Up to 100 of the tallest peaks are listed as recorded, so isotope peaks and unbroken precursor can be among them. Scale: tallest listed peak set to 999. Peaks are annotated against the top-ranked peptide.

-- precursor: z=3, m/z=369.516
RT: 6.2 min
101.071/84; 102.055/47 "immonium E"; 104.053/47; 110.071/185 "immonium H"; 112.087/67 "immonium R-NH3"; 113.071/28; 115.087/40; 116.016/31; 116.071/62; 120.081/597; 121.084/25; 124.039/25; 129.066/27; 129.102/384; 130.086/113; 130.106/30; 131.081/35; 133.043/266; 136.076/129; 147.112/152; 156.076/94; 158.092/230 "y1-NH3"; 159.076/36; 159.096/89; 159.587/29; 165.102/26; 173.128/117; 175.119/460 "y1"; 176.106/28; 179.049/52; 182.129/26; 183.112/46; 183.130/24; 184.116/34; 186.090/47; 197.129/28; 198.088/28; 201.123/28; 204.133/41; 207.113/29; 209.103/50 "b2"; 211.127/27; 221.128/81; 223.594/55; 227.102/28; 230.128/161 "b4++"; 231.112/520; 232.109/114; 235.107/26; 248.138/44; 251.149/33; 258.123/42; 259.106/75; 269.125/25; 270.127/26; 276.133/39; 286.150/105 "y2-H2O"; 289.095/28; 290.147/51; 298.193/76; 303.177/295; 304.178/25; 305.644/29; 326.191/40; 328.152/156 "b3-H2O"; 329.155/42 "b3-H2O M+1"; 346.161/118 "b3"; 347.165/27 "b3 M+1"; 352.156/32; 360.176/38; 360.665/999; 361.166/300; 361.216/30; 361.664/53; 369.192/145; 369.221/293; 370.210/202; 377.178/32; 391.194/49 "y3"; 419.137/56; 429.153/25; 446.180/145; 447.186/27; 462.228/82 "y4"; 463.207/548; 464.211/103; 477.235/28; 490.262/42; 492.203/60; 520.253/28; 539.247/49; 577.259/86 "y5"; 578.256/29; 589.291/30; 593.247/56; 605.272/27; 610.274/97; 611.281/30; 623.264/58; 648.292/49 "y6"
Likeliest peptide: HAHIADASER (99%)
Modified residues: none
Chemical formula: C45H71N17O16
Theoretical neutral mass: 1105.5265 Da
Backbone bonds with an ion: 7 of 9
Precursor neutral mass: 1105.526 Da
Residues the ladder does not order: H1-A2, S8-E9

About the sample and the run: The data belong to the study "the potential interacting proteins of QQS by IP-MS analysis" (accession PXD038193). The sample comes from Arabidopsis thaliana. Conditions of this sample: material: anthers; time: flower stage 12-15; genotype: wild type; extract: anti-FLAG immunoprecipitation. Proteins were digested with trypsin. Setup: LTQ, HCD.